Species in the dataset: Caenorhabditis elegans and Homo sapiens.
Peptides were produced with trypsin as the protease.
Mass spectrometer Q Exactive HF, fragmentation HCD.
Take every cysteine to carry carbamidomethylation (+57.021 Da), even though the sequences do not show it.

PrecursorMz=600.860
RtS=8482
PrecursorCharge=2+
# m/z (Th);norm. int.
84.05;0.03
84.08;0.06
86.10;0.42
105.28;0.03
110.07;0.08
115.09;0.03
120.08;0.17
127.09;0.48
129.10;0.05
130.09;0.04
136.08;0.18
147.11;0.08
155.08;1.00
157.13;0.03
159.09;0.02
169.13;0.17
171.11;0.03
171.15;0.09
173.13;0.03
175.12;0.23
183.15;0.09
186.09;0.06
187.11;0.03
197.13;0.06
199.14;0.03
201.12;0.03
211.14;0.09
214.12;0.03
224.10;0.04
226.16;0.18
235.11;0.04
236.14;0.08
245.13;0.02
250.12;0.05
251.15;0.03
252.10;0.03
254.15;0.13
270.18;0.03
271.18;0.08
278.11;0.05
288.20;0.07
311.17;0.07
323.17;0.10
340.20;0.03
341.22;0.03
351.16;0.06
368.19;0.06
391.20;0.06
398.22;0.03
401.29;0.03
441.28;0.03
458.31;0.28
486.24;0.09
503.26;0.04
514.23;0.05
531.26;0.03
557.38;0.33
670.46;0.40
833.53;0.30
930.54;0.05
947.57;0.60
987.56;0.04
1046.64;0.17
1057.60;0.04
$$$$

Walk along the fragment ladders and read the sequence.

Taking the precursor at m/z 600.860 with its charge of 2+, we get a neutral mass of 1199.705 Da.

Take water plus a proton (19.018) as the start and read the y series from the C-terminus:
y1 175.12: +156.10 = R
y2 288.20: +113.08 = L/I
y3 401.29: +113.09 = L/I
y4 458.31: +57.02 = G
y5 557.38: +99.07 = V
y6 670.46: +113.08 = L/I
y7 833.53: +163.07 = Y
y8 947.57: +114.04 = N
y9 1046.64: +99.07 = V
From the last y ion to the intact peptide (MH+): 154.07 = possibly G + P (order not shown)

The b-ion series, read from the N-terminus, with a start of 1.007 (one proton):
b2 155.08: +154.07 = possibly G + P (order not shown)
b3 254.15: +99.07 = V
b4 368.19: +114.04 = N
b5 531.26: +163.07 = Y

Combined: [154.07 Da]VNYLVGLLR. These steps give only the mass of each gap. Any L could be I.

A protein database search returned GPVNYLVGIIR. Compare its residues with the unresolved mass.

154.07 Da is GP, whose residues add up to 154.074.
The peptide's calculated mass is 1199.703 Da.

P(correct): 0.99
Peak annotations:
b2 155.08
y8 947.57
a2 127.09
Imm-L/I 86.10
y6 670.46
y5 557.38
y7 833.53
y4 458.31
y1 175.12
a3 226.16
Imm-Y 136.08
y9 1046.64
internal-PV-CO 169.13
b3 254.15
b3-H2O 236.14
y2-NH3 271.18
y2 288.20
internal-PVN 311.17
internal-PV 197.13
internal-NYL 391.20
b4 368.19
b4-NH3 351.16
b5-NH3 514.23
internal-NY 278.11
y8-NH3 930.54
internal-NY-CO 250.12
a5 503.26
internal-LVG 270.18
internal-VN 214.12
b5 531.26
y4-NH3 441.28
internal-GI 171.11
a4 340.20
y3 401.29